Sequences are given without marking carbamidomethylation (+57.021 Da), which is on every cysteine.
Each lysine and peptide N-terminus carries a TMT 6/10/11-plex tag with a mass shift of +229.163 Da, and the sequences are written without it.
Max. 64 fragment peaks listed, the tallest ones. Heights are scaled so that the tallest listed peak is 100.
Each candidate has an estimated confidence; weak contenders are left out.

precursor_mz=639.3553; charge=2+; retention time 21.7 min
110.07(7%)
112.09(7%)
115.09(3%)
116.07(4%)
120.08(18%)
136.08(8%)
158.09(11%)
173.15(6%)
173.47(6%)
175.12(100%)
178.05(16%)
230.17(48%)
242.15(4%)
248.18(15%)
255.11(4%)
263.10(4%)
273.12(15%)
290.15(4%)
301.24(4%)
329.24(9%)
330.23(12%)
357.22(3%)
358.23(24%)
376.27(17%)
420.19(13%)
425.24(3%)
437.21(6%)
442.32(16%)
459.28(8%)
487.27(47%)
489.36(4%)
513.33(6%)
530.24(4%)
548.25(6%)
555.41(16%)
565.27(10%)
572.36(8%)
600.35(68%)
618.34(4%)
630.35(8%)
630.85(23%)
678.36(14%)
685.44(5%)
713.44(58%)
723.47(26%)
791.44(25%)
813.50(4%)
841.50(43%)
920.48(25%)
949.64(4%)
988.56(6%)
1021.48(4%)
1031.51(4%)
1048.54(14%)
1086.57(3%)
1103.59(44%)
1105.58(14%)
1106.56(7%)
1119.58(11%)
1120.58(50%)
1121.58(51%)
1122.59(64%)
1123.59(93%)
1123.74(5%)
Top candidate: QELIQFDR 0.99
Chemical formula: C54[13C]4H93N14[15N]O17; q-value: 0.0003; From protein: 40S ribosomal protein S16-like protein (CTHT_0054540, G0SBR7); Position in protein: 107-114; Taxon: Chaetomium thermophilum; Measured neutral mass: 1276.696 Da; Order taken from the database: none
Peak assignments: y1 +R = 175.12, y2 +D = 290.15, y3 +F = 437.21, y4 +Q = 565.27, y5 +I = 678.36, y6 +L = 791.44, y7 +E = 920.48, b1 +Q = 358.23, b2 +E = 487.27, b3 +L = 600.35, b4 +I = 713.44, b5 +Q = 841.50, b6 +F = 988.56, b7 +D = 1103.59, y1-NH3 = 158.09, y2-NH3 = 273.12, y3-NH3 = 420.19, y4-NH3 = 548.25, b7-NH3 = 1086.57, a1 = 330.23, a2 = 459.28, a3 = 572.36, a4 = 685.44, a5 = 813.50, precursor-H2O^2 = 630.35, precursor-NH3^2 = 630.85, int. IQ = 242.15, int. FD = 263.10, immonium R-NH3 = 112.09, immonium F = 120.08, tag ion = 230.17

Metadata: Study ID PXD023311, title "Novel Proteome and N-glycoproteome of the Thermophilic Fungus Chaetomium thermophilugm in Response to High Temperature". organism=Thermochaetoides thermophila. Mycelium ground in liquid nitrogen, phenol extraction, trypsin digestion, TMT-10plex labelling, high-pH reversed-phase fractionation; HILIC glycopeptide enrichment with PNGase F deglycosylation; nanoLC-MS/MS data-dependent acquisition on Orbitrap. Recorded for this sample: strain: CGMCC 3.17990; material: mycelium; medium: CCM medium; time: 3 days growth; temperature: 30, 50 and 55 °C mixed in one TMT set; fraction: 17. Digestion protease: trypsin. Peptides were fragmented with HCD and the spectra were recorded on Q Exactive Plus.